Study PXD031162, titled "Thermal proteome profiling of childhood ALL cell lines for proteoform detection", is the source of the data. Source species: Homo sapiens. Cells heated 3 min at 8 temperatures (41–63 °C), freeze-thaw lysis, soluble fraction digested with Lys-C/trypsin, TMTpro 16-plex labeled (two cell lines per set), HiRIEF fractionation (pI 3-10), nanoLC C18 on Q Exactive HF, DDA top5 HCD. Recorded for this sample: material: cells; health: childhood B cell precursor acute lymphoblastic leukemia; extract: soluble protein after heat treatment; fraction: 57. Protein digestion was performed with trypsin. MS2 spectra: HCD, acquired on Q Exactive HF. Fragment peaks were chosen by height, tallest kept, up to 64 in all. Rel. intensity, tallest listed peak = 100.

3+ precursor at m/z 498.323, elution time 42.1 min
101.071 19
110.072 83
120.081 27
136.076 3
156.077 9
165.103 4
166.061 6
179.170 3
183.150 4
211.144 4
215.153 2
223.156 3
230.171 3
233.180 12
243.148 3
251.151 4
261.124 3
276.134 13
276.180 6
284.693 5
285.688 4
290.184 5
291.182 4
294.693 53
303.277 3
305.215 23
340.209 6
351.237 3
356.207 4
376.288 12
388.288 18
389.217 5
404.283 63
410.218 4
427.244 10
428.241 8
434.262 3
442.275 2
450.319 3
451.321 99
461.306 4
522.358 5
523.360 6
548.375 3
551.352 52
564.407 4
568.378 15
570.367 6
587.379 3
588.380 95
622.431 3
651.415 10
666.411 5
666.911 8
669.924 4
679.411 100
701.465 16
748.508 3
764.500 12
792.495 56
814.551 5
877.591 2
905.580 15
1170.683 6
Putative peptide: [TMTpro]-VFQLLHK[TMTpro] (prob. 50%); else [TMTpro]-VFQLIHK[TMTpro] (prob. 50%)
Fragment matches (best match): {"101.071": "Q immonium", "110.072": "H immonium", "120.081": "F immonium", "223.156": "int(LH-CO)", "251.151": "int(LH)", "276.134": "int(FQ)", "294.693": "y2^2", "305.215": "cleaved tag", "351.237": "y3^2", "376.288": "a1", "389.217": "int(FQL)", "404.283": "b1", "451.321": "y1", "523.360": "a2", "551.352": "b2", "570.367": "y2-H2O", "588.380": "y2", "651.415": "a3", "679.411": "b3", "701.465": "y3", "764.500": "a4", "792.495": "b4", "814.551": "y4", "877.591": "a5", "905.580": "b5"}